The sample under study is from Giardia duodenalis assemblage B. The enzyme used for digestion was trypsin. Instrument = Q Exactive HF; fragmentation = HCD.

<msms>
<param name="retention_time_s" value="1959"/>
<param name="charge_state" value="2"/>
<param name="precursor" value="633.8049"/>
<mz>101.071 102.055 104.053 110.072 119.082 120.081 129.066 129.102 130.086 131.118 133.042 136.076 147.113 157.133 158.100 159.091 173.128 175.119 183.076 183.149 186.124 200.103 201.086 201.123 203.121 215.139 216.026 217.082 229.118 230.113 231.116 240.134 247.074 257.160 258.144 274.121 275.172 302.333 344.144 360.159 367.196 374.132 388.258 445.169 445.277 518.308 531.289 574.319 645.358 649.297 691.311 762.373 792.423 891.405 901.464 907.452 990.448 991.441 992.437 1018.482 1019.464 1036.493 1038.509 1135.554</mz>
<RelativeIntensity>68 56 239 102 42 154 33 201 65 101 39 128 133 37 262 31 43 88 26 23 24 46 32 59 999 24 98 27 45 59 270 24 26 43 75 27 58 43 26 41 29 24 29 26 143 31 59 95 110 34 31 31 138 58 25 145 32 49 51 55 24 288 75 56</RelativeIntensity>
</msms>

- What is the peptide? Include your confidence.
  MVEDFAEGLQK (confidence 99%)

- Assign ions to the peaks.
  101.071 immonium Q
102.055 immonium E
104.053 immonium M
120.081 immonium F
129.102 y1-18
130.086 y1-17
147.113 y1
183.076 internal AE-18
201.086 internal AE
201.123 internal VE-28
203.121 a2
229.118 internal VE
231.116 b2
257.160 y2-18
258.144 y2-17
275.172 y2
344.144 internal VED
360.159 b3
388.258 y3
445.277 y4
574.319 y5
645.358 y6
792.423 y7
907.452 y8
992.437 b9
1018.482 y9-18
1019.464 y9-17
1036.493 y9
1135.554 y10